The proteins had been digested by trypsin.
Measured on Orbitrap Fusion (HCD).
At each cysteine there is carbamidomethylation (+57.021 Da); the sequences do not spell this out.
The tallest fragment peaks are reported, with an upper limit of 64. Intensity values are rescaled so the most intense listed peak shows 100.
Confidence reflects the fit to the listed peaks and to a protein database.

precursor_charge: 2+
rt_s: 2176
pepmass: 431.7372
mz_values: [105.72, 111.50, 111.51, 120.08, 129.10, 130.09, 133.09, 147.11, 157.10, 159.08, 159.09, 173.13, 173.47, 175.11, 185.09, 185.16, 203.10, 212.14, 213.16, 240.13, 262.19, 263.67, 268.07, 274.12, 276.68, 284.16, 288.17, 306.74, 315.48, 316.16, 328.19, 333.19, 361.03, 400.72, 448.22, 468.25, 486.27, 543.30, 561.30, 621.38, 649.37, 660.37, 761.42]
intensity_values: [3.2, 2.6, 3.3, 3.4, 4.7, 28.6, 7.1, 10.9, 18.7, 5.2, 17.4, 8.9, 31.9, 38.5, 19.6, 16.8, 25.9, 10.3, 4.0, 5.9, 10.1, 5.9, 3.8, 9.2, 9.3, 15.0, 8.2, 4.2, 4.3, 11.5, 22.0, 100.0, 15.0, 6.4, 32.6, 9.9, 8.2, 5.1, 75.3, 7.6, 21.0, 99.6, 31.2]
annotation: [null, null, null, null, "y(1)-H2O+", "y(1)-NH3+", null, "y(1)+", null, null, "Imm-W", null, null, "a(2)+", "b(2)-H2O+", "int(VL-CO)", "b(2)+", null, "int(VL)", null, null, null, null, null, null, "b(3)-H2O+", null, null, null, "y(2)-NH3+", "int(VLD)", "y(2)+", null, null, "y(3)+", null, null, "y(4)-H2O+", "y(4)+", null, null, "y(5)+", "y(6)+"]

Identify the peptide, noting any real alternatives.
TTVLDWK
Reliability: 99%
Runners-up: none close

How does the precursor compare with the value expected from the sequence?
Error in ppm: +0.3 (calculated m/z 431.7371).